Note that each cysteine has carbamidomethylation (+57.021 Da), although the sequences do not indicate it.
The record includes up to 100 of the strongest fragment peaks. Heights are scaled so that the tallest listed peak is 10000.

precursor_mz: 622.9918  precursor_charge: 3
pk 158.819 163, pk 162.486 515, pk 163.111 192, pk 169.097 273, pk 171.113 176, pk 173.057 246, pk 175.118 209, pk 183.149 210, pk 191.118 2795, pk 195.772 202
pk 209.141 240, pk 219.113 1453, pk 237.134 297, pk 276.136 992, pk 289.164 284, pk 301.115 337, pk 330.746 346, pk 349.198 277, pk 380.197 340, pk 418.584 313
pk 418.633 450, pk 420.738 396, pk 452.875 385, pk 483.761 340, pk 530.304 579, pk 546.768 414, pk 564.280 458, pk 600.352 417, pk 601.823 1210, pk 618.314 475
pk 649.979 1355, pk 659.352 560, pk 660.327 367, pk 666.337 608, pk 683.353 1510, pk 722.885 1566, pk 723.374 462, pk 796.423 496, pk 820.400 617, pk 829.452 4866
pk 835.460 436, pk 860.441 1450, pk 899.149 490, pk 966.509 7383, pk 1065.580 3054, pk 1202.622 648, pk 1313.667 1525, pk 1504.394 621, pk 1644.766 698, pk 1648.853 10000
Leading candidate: FAGFIEHVHGLELQNR
Match probability: 99%
Modifications: none | Cleavages seen: 13 of 15 | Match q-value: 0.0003 | Measured neutral mass: 1865.954 Da | Order not shown by the fragments: G10-L11, L13-Q14
Explained peaks: 171.11: int(GL), 175.12: y1, 191.12: a2, 209.14: int(HV-CO), 219.11: b2, 237.13: int(HV), 276.14: b3, 289.16: y2, 483.76: y8^2, 530.30: y4, 601.82: y10^2, 659.35: y5, 660.33: b12-H2O^2, 666.34: y11^2, 722.89: y12^2, 796.42: y13^2, 829.45: y7, 860.44: y15^2, 966.51: y8, 1065.58: y9, 1202.62: y10, 1313.67: y11-H2O, 1648.85: y14

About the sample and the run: Organism of origin: Carassius carassius. Sample details: material: brain; extract: phosphopeptides (TiO2 enrichment). Digested with trypsin. Spectrometer: Q Exactive.